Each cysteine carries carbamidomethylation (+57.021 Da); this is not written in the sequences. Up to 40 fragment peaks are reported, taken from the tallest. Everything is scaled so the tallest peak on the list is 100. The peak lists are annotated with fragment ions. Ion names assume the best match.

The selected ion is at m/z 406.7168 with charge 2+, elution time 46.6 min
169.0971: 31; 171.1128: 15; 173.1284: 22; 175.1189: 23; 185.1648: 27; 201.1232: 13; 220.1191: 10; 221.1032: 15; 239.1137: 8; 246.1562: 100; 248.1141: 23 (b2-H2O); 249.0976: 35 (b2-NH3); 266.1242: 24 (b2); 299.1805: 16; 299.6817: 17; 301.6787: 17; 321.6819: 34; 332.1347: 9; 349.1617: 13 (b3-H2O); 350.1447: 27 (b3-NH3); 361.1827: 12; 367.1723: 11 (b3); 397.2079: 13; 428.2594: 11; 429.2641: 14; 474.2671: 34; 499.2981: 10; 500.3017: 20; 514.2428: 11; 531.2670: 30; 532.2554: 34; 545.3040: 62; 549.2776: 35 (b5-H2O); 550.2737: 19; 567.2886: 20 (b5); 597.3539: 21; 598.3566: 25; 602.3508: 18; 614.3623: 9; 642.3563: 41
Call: QHTLSLGG (0.90)
Modifications: none; Molecular formula: C34H57N11O12; Calculated mass: 811.4188 Da; Mass error: +0.3 ppm; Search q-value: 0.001; Source protein: Phospholipid/glycerol acyltransferase domain-containing protein (SPO0716, Q5LVI5); Residues: 288-295; Organism: Ruegeria pomeroyi; Stretches of unproven order: Q1-H2, L4-S5, L6-G8

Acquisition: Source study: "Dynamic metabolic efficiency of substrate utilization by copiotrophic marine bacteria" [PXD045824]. Organisms in this study: Alteromonas macleodii and Ruegeria pomeroyi DSS-3. Sample conditions: strain: DSS-3; material: cells; medium: glucose + acetate. Digestion protease: trypsin. The mass spectrometer used for acquisition was Orbitrap Fusion.